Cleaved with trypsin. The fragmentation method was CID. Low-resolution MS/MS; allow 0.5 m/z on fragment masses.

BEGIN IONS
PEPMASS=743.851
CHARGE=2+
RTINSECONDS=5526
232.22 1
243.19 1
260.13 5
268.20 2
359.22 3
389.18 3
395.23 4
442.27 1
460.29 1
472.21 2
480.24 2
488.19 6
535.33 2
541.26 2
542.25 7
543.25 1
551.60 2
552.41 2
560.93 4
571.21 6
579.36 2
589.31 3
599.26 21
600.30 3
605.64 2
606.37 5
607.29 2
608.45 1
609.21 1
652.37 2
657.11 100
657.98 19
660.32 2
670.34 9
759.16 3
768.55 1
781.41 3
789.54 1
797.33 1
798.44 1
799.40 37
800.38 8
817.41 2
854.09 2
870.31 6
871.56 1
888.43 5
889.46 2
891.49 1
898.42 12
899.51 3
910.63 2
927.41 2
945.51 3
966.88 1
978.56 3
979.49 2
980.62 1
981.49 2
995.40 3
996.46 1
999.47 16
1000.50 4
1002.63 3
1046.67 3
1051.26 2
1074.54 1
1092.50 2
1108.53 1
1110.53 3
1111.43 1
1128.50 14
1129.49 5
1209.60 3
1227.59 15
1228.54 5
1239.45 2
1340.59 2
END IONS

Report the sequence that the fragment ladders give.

The neutral mass calculated from the precursor m/z 743.851 and charge 2+ is 1485.687 Da.

y series, C-terminal residue first, counted from water plus a proton (19.018):
y(n) 395.23: +376.21 = an unread stretch
y(n) 542.25: +147.02 = F
y(n) 599.26: +57.01 = G
y(n) 670.34: +71.08 = A
y(n) 799.40: +129.06 = E
y(n) 898.42: +99.02 = V
y(n) 999.47: +101.05 = T
y(n) 1128.50: +129.03 = E
y(n) 1227.59: +99.09 = V
From: last y ion; to: whole peptide (MH+); difference: 259.10 = a gap that fits C(+57.02) + V, or K/Q + M (order open)

b ions: N-terminus first, starting mass one proton (1.007):
b2 260.13: +259.12 = a gap that fits C(+57.02) + V, or K/Q + M (order open)
b3 359.22: +99.09 = V
b4 488.19: +128.97 = E
b5 589.31: +101.12 = T
b7 817.41: +228.10 = a gap that fits D + L/I, or E + V, or M + P, or N + N (order open)
b8 888.43: +71.02 = A
b9 945.51: +57.08 = G
b10 1092.50: +146.99 = F
Step from the last b ion to MH+ less water: 376.18 = an unread stretch

Sequence with mass gaps: [gap 259.12]VETVEAGF[gap 376.21].

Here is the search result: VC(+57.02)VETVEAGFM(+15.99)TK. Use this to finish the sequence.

The gap of 259.12 is VC(+57.02), calculated 259.099.
The gap of 376.21 is M(+15.99)TK, calculated 376.178.
Whole peptide: calculated 1485.684 Da, measured 1485.687.

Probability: 0.99
Interpreted peaks:
395.23,y_3
542.25,y_4
599.26,y_5
670.34,y_6
799.40,y_7
898.42,y_8
999.47,y_9
1128.50,y_10
1227.59,y_11
260.13,b_2
359.22,b_3
488.19,b_4
589.31,b_5
817.41,b_7
888.43,b_8
945.51,b_9
1092.50,b_10
781.41,y_7-H2O
1110.53,y_10-H2O
1209.60,y_11-H2O
571.21,b_5-H2O
870.31,b_8-H2O
543.25,y_4 M+1
600.30,y_5 M+1
800.38,y_7 M+1
889.46,b_8 M+1
899.51,y_8 M+1
1000.50,y_9 M+1
1111.43,y_10-H2O M+1
1129.49,y_10 M+1
1228.54,y_11 M+1